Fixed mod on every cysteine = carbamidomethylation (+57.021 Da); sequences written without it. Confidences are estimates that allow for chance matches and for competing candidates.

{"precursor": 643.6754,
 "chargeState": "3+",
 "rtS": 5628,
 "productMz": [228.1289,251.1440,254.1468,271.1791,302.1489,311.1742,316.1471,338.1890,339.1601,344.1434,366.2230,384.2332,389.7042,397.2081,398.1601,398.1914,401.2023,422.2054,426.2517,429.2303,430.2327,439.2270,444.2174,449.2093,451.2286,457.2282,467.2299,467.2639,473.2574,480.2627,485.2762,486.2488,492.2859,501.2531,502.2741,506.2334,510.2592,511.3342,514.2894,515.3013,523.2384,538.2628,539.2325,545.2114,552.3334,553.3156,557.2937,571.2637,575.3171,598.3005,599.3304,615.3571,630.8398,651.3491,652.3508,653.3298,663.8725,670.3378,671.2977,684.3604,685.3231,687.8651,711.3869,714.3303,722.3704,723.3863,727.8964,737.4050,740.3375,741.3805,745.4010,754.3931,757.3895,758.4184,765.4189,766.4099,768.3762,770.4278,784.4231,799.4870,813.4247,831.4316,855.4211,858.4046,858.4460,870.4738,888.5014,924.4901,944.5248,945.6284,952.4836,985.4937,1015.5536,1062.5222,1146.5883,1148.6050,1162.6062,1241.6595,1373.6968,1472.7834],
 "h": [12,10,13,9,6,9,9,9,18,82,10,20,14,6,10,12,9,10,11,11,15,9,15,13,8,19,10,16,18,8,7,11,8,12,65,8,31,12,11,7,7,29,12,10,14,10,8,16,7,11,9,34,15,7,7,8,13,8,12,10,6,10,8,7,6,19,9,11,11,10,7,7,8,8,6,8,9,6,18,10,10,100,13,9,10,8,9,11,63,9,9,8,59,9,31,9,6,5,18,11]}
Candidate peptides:
1) IDDLVGGLMALSELHAFK 0.99
Molecular formula: C87H141N21O26S; Calculated mass: 1928.0077 Da; Share of listed intensity explained: 38%; Cleavages seen: 9 of 17; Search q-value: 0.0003; Observed mass: 1928.004 Da; Residues whose order the peaks leave open: I1-D3, V5-G7, S12-E13, H15-K18
Interpreted peaks: 316.1471 [a3], 344.1434 [b3], 401.2023 [int ALSE], 429.2303 [a4], 451.2286 [int ELHA], 457.2282 [b4], 502.2741 [y4], 615.3571 [y5], 670.3378 [b7], 727.8964 [y14-H2O²⁺], 765.4189 [b8-H2O], 813.4247 [y7-H2O], 831.4316 [y7], 944.5248 [y8], 985.4937 [b10], 1015.5536 [y9], 1146.5883 [y10], 1241.6595 [y11-H2O], 1472.7834 [y14]

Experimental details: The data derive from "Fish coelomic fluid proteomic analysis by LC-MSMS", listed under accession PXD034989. The sample was digested using trypsin. The instrument in this experiment was timsTOF Pro.